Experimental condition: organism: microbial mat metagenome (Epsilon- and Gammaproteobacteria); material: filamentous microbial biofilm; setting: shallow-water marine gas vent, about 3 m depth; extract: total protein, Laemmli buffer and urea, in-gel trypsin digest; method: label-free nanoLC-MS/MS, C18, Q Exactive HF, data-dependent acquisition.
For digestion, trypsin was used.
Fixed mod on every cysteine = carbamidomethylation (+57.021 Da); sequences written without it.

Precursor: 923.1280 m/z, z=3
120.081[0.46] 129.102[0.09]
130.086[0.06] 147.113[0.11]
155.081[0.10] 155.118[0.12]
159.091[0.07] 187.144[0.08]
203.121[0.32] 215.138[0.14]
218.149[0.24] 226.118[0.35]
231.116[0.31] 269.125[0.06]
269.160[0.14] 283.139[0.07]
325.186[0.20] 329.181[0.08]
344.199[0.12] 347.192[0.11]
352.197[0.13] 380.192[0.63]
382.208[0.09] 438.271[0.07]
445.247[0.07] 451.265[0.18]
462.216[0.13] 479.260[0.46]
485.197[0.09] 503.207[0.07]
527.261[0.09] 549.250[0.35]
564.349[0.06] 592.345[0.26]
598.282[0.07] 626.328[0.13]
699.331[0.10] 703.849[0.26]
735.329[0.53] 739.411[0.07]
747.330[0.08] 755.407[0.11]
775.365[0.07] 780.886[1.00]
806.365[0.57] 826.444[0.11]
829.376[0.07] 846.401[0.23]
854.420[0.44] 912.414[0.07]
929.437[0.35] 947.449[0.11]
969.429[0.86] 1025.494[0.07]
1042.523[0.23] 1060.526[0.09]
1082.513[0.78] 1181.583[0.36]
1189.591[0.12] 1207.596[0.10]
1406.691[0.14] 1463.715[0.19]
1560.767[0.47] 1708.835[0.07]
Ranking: not identified